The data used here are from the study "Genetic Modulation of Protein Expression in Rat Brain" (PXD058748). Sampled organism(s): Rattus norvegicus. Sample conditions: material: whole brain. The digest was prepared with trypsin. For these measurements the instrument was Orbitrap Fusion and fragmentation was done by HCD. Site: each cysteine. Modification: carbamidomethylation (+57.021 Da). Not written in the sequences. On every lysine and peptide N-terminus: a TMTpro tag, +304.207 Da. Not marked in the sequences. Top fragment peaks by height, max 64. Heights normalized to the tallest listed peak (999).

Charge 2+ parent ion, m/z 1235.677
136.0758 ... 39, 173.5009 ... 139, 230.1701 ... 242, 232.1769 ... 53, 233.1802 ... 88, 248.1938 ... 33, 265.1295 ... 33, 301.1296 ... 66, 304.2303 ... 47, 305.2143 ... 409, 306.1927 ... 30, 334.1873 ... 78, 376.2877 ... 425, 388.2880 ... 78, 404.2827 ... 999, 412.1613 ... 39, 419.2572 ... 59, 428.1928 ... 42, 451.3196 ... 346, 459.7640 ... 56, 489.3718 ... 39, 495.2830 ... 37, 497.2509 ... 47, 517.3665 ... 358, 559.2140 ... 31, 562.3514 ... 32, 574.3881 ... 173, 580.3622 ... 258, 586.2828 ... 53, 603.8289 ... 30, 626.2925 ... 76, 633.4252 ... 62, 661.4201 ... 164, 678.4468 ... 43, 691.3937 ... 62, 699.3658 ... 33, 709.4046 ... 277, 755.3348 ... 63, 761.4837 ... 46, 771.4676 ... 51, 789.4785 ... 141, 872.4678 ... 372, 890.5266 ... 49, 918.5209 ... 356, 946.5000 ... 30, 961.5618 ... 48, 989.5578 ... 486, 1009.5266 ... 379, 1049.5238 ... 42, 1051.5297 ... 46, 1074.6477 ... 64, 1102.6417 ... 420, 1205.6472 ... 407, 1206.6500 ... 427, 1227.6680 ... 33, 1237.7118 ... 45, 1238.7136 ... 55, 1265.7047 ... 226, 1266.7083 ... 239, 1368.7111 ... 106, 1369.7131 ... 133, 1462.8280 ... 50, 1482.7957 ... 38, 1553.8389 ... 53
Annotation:
ion	m/z
y1 +K	451.3196
y2 +E	580.3622
y3 +E	709.4046
y4 +Y	872.4678
y5 +H	1009.5266
y7 +PV	1205.6472
y8 +Y	1368.7111
b1 +V	404.2827
b2 +L	517.3665
b3 +G	574.3881
b4 +S	661.4201
b5 +Q	789.4785
b6 +E	918.5209
b7 +A	989.5578
b8 +L	1102.6417
b9 +Y	1265.7047
y2-H2O	562.3514
y3-H2O	691.3937
b5-H2O	771.4676
a1	376.2877
a2	489.3718
a4	633.4252
a5	761.4837
a6	890.5266
a7	961.5618
a8	1074.6477
a9	1237.7118
int. HY	301.1296
int. PVH	334.1873
int. YPVH	497.2509
int. HYEE	559.2140
int. PVHYE	626.2925
int. PVHYEE	755.3348
immonium Y	136.0758
cleaved tag	305.2143
y7 iso1	1206.6500
a9 iso1	1238.7136
b9 iso1	1266.7083
y8 iso1	1369.7131
Proposed peptide: VLGSQEALYPVHYEEK
Confidence in the match: almost certain
Mods: only the fixed ones
Formula: C101[13C]14H178N22[15N]4O33
Explained intensity: 85%
Bond coverage: 14 of 15
Species: Rattus norvegicus
Measured neutral mass: 2469.339 Da